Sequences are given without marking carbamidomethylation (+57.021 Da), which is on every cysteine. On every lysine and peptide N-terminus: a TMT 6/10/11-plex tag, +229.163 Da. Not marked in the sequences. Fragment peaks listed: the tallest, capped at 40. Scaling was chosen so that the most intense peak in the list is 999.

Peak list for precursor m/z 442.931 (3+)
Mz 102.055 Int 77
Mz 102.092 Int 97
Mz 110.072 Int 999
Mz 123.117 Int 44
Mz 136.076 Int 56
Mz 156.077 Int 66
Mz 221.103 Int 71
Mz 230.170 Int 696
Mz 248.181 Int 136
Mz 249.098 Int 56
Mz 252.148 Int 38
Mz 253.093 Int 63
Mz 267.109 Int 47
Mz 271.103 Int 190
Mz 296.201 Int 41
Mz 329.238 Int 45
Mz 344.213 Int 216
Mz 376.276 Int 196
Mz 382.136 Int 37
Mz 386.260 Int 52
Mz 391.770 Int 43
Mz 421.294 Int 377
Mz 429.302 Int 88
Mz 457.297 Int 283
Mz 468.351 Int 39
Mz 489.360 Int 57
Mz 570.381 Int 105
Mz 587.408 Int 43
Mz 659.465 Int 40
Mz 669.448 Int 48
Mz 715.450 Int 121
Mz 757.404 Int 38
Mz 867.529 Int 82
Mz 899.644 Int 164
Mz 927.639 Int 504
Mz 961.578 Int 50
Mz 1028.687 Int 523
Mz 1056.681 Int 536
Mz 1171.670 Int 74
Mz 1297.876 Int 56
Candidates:
#1 NILKEHD | very high, 99%
Share of listed intensity explained: 71% | Backbone bonds with an ion: 5 of 6 | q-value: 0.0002
Annotation: 271.10 y_2, 757.40 y_4, 344.21 b_1, 457.30 b_2, 570.38 b_3, 927.64 b_4, 1056.68 b_5, 253.09 y_2-H2O, 382.14 y_3-H2O, 429.30 a_2, 899.64 a_4, 1028.69 a_5, 249.10 int EH-H2O, 267.11 int EH, 102.06 immonium E, 110.07 immonium H, 230.17 tag ion

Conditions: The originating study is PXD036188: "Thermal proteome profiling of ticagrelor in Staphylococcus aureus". The analysed material came from Staphylococcus aureus. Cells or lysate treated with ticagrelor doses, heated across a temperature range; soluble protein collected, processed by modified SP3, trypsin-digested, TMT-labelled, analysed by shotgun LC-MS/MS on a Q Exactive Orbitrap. Recorded for this sample: tmt mix: ticagrelor doses and temperatures (2D thermal proteome profiling). The peptides result from digestion with trypsin. Instrument for these spectra: Q Exactive.